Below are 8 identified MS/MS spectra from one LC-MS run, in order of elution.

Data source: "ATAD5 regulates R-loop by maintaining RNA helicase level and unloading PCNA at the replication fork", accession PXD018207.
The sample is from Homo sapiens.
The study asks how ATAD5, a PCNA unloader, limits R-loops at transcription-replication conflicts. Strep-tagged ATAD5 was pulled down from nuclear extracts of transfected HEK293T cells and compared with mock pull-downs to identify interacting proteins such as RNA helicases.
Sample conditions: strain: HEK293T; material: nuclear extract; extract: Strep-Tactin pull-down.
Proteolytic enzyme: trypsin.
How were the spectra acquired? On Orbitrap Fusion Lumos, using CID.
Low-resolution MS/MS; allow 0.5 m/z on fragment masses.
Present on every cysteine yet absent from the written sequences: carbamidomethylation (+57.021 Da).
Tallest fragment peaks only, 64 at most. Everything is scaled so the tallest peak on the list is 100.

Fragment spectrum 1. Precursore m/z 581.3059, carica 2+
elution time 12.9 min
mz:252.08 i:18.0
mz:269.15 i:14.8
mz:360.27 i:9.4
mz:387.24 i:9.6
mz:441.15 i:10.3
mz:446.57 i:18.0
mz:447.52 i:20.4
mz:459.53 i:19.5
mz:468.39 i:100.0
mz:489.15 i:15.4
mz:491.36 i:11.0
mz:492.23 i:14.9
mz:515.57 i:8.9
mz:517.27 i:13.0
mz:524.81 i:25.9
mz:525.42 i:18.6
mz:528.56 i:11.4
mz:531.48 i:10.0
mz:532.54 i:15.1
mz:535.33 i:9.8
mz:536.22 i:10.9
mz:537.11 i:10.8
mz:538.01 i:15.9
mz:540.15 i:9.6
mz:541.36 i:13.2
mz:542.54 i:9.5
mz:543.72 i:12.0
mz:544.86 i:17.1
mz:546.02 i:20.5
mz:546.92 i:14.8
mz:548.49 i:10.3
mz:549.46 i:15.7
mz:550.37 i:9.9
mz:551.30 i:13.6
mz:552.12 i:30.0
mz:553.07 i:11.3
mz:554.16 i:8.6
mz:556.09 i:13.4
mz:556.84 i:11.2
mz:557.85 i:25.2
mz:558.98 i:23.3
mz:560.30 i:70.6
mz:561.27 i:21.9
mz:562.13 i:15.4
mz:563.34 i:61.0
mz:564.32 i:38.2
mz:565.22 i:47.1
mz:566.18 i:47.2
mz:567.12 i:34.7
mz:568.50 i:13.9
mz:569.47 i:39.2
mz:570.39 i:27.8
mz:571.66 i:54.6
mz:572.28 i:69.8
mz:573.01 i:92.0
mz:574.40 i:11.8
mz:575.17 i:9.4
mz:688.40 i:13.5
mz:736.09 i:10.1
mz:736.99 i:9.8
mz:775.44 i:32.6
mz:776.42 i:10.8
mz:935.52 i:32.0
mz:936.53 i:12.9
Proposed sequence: ILCSKAENAR
Match confidence: secure
Modifications: only the fixed ones; Mass error: +0.0 ppm; Intensity explained: 29%; Backbone bonds with an ion: 7 of 9; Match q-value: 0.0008; Precursor neutral mass: 1160.597 Da
Assignments:
360.27,y3+
387.24,b3+
468.39,y8++
489.15,y4+
524.81,y9++
560.30,y5+
561.27,y5+ iso1
572.28,parent-H2O++
688.40,y6+
775.44,y7+
776.42,y7+ iso1
935.52,y8+
936.53,y8+ iso1

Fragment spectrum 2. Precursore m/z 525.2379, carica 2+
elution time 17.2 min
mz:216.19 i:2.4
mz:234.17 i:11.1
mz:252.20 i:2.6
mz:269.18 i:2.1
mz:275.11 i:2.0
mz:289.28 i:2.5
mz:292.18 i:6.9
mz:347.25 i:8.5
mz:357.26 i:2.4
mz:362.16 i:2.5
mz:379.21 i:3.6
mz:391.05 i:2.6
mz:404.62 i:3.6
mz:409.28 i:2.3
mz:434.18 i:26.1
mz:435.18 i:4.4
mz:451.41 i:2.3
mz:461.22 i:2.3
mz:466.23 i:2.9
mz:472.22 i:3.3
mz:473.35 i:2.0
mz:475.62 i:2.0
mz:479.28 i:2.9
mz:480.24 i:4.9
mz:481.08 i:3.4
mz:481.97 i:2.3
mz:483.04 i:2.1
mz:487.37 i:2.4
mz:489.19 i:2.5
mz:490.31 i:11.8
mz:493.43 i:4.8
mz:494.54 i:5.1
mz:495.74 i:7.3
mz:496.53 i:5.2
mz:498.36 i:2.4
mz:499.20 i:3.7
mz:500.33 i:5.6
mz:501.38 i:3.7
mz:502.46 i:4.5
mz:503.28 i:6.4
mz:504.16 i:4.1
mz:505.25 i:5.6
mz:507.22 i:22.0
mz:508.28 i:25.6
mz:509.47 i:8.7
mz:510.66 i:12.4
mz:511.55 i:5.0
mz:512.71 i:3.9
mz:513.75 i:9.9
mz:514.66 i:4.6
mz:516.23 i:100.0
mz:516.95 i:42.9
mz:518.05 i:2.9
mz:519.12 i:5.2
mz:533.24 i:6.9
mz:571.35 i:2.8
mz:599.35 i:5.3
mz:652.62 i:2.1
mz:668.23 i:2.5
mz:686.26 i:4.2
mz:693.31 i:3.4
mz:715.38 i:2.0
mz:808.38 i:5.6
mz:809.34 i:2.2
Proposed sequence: QLDCVSGDR
Match confidence: secure
Modifications: only the fixed ones; Mass error: +0.5 ppm; Intensity explained: 36%; Backbone bonds with an ion: 4 of 8; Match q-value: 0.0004; Organism: Homo sapiens; Precursor neutral mass: 1048.461 Da
Assignments:
347.25,y3+ or y6++
357.26,b3+
434.18,y4+
435.18,y4+ iso1
499.20,b4-H2O+
516.23,parent-H2O++
533.24,y5+
686.26,b6-NH3+
693.31,y6+
808.38,y7+
809.34,y7+ iso1

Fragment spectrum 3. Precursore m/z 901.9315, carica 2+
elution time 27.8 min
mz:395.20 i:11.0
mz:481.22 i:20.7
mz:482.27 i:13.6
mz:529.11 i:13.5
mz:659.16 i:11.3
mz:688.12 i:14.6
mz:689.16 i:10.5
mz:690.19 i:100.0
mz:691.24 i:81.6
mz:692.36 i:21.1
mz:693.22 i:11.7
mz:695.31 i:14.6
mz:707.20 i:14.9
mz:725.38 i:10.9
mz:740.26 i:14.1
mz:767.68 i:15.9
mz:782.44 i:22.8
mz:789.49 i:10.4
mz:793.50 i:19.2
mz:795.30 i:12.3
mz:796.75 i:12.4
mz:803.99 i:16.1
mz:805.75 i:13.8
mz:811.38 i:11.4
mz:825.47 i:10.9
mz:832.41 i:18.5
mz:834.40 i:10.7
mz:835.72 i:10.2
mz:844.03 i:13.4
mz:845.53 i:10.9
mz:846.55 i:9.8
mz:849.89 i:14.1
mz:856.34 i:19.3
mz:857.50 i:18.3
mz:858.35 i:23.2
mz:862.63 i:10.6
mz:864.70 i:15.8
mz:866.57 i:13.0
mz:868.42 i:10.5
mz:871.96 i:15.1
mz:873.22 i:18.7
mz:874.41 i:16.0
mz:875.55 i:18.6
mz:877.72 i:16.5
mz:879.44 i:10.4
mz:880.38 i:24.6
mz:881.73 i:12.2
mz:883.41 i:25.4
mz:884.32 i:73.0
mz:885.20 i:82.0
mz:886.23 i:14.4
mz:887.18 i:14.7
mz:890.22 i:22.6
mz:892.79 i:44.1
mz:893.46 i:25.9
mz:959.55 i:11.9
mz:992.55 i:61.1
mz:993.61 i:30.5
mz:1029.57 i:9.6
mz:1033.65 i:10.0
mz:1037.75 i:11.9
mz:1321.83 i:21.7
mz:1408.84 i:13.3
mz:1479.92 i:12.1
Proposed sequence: CYASGGSQPLSYKWAK
Match confidence: probable
Modifications: only the fixed ones; Mass error: +1.5 ppm; Intensity explained: 18%; Backbone bonds with an ion: 6 of 15; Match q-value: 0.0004; Organism: Homo sapiens; Precursor neutral mass: 1801.848 Da
Assignments:
395.20,b3+
695.31,y5+
782.44,y6+
811.38,b8+
892.79,parent-H2O++
992.55,y8+
993.61,y8+ iso1
1321.83,y12+
1408.84,y13+
1479.92,y14+

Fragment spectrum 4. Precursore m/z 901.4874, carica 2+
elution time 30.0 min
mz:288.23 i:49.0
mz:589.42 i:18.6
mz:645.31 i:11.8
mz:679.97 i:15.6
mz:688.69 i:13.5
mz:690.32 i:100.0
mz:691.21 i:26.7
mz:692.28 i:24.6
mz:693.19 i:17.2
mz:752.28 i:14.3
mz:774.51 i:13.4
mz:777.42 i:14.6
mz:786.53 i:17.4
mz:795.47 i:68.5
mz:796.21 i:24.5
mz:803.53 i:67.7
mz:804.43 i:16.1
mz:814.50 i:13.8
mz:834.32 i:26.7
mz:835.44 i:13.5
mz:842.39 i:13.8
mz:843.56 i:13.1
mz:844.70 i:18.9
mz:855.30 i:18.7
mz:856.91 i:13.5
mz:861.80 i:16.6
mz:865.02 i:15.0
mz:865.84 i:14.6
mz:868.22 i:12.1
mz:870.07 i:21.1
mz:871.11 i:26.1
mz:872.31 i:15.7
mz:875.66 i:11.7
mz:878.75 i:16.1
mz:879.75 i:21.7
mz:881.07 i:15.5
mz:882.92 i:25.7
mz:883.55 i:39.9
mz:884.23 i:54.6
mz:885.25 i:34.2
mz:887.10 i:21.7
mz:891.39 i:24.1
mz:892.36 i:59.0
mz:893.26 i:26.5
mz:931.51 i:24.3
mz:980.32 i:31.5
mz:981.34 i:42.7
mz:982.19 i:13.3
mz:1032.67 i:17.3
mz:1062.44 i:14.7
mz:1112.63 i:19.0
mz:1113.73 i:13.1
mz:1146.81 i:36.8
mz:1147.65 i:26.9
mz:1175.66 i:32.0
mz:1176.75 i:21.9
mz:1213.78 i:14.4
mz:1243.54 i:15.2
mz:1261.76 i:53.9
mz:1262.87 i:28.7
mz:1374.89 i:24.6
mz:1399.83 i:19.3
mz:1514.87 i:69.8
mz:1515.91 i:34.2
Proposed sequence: LVSQIDNTKLTADDLR
Match confidence: secure
Modifications: none; Mass error: +1.2 ppm; Intensity explained: 49%; Backbone bonds with an ion: 11 of 15; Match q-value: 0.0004; Organism: Homo sapiens; Precursor neutral mass: 1800.960 Da
Assignments:
288.23,y2+
589.42,y5+
690.32,y6+
691.21,y6+ iso1
752.28,y13++ or b7-H2O+
786.53,y7-NH3+ or y14-H2O++
795.47,y14++
803.53,y7+
804.43,y7+ iso1
892.36,parent-H2O++
931.51,y8+
1032.67,y9+
1112.63,b10+
1113.73,b10+ iso1
1146.81,y10+
1147.65,y10+ iso1
1213.78,b11+
1261.76,y11+
1262.87,y11+ iso1
1374.89,y12+
1399.83,b13+
1514.87,b14+
1515.91,b14+ iso1

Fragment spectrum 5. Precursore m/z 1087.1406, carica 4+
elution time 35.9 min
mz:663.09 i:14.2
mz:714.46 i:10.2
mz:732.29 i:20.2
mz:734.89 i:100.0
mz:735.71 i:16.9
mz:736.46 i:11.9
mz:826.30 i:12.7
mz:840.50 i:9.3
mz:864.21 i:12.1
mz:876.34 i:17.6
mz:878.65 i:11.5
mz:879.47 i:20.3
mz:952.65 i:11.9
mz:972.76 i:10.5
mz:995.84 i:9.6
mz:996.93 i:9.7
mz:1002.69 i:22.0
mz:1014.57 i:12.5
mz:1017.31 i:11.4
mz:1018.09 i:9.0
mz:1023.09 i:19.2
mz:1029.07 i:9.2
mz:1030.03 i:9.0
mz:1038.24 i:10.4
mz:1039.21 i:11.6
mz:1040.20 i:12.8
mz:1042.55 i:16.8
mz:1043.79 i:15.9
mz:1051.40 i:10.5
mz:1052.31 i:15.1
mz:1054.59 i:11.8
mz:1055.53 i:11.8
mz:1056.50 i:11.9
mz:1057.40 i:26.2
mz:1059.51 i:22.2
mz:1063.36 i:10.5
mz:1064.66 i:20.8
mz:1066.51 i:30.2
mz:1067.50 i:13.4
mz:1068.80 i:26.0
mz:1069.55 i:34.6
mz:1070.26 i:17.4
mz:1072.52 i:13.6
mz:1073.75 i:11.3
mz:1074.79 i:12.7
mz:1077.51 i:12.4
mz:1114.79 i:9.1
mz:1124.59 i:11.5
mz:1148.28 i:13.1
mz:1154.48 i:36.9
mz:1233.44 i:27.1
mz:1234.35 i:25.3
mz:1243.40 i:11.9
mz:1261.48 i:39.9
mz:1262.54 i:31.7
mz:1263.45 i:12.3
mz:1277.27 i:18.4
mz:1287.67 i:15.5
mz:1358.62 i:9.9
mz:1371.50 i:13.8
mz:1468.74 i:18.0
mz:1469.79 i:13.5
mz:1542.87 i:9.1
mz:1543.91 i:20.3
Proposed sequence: (+42.01)-ACCQTSFCGFPSCSTSGTCGSSCCQPSCCETSSCQPR
Match confidence: probable
Modifications: acetylation on the N-terminus; Mass error: +2.4 ppm; Intensity explained: 34%; Backbone bonds with an ion: 8 of 36; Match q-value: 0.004; Organism: Homo sapiens; Precursor neutral mass: 4344.533 Da
Assignments:
732.29,b6-H2O+
734.89,y12++
1057.40,b8+
1124.59,y9+
1154.48,y19++
1233.44,y21++ or a10+
1243.40,b10-H2O+
1261.48,b10+
1262.54,b10+ iso1
1277.27,y22++
1358.62,b11+
1371.50,y11+
1468.74,y12+
1469.79,y12+ iso1

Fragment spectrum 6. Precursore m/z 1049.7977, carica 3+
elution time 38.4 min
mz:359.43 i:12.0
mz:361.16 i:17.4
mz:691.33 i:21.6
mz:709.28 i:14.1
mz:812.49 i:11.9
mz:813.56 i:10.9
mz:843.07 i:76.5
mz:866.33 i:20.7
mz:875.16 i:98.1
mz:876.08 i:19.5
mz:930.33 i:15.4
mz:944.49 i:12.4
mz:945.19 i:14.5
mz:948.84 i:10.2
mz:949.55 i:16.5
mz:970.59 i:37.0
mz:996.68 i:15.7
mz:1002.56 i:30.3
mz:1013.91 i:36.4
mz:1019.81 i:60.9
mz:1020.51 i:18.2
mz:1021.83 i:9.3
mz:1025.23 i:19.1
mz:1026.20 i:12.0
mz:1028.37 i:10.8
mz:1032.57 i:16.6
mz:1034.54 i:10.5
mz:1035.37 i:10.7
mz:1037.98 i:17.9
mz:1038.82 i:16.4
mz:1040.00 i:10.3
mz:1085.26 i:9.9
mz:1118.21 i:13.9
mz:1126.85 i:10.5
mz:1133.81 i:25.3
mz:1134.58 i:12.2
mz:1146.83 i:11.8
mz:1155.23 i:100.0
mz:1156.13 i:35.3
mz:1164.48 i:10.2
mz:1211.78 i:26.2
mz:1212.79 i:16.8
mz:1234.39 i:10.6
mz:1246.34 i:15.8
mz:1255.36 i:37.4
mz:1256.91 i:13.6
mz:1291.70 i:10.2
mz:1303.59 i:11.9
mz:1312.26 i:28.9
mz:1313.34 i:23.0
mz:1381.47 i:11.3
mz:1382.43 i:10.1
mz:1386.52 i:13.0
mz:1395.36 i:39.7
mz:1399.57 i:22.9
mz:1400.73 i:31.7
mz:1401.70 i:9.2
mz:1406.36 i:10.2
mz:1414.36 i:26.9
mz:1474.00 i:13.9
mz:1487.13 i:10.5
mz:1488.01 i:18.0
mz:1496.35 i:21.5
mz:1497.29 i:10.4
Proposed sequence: (+42.01)-TCGFNSIGCGFRPGNFSCVSACGPRPSR
Match confidence: probable
Modifications: acetylation on the N-terminus; Mass error: +0.7 ppm; Intensity explained: 26%; Backbone bonds with an ion: 8 of 27; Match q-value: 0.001; Organism: Homo sapiens; Precursor neutral mass: 3146.371 Da
Assignments:
359.43,y3+
361.16,b3+
691.33,b6-H2O+ or b12-H2O++
709.28,b6+
843.07,y23+++
875.16,y16++
1002.56,y27+++
1246.34,y11+
1395.36,b25++
1399.57,b12+
1487.13,b27++

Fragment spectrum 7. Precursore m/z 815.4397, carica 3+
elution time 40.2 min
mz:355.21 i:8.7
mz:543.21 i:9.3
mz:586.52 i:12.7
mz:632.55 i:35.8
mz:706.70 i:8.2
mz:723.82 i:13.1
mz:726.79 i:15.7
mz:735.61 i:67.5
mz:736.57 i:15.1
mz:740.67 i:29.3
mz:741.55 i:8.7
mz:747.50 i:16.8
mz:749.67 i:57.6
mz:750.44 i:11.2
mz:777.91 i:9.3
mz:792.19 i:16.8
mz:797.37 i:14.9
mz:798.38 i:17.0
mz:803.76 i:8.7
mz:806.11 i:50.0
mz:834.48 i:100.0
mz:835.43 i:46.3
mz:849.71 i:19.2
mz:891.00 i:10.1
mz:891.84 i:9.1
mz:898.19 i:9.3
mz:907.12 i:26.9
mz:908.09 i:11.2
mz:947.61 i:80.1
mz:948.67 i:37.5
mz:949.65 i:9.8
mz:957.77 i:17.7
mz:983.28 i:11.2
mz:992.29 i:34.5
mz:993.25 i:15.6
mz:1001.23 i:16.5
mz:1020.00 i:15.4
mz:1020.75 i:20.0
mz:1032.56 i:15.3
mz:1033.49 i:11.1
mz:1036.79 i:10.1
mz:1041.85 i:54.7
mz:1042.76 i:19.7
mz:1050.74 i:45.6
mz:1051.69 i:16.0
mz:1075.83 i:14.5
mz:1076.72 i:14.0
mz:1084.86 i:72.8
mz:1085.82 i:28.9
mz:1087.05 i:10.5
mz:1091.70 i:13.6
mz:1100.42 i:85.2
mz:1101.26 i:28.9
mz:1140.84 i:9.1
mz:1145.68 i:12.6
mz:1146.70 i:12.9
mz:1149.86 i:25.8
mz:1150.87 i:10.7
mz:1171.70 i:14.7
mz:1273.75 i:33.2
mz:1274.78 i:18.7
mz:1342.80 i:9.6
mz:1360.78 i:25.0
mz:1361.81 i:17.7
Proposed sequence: LYEEEIRVLQSHISDTSVVVK
Match confidence: secure
Modifications: none; Mass error: +0.6 ppm; Intensity explained: 67%; Backbone bonds with an ion: 16 of 20; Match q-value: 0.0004; Precursor neutral mass: 2443.297 Da
Assignments:
543.21,y10++
586.52,y11++
632.55,y6+
740.67,b12-H2O++
747.50,y7+
749.67,b12++
806.11,b13++
834.48,y8+
835.43,y8+ iso1
849.71,b14++
891.00,y16++
898.19,b15-H2O++
907.12,b15++
947.61,y9+
948.67,y9+ iso1
957.77,b16++
992.29,b17-H2O++
1001.23,b17++
1020.00,y18++
1032.56,b8+
1033.49,b8+ iso1
1050.74,b18++
1075.83,y19-H2O++
1084.86,y19++
1100.42,b19++
1140.84,b20-H2O++
1145.68,b9+
1149.86,b20++
1171.70,y11+
1273.75,b10+
1274.78,b10+ iso1
1342.80,b11-H2O+
1360.78,b11+
1361.81,b11+ iso1

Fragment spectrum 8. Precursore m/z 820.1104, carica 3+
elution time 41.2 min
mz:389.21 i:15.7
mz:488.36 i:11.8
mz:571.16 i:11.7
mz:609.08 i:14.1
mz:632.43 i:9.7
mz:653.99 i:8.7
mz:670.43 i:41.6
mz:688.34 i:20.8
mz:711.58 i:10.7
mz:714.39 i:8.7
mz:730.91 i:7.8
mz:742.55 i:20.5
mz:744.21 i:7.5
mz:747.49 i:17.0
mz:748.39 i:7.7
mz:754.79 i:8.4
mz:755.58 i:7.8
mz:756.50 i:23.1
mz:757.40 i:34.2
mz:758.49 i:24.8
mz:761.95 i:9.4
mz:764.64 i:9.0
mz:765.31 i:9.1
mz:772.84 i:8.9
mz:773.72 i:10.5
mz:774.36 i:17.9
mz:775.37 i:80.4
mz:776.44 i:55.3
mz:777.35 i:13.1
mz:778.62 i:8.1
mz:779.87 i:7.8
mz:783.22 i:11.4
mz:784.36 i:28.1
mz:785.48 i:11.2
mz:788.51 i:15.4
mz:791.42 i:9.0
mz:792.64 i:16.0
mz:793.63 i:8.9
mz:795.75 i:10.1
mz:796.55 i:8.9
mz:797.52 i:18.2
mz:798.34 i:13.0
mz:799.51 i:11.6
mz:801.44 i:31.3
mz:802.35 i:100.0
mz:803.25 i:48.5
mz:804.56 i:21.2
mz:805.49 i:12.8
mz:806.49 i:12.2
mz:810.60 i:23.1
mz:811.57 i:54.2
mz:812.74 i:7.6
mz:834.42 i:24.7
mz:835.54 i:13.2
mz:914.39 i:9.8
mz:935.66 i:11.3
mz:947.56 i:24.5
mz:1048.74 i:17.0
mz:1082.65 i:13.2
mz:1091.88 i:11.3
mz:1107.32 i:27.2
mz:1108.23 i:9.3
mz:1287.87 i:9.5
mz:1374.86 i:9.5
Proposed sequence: LYEEEIRILQSHISDTSVVVK
Match confidence: probable
Modifications: none; Mass error: -0.9 ppm; Intensity explained: 19%; Backbone bonds with an ion: 8 of 20; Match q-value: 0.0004; Organism: Homo sapiens; Precursor neutral mass: 2457.309 Da
Assignments:
632.43,y6+
688.34,b11++
747.49,y7+
748.39,y7+ iso1
756.50,b12++
834.42,y8+
835.54,y8+ iso1
914.39,b15++
947.56,y9+
1048.74,b18-H2O++
1091.88,y19++
1107.32,b19++
1287.87,b10+
1374.86,b11+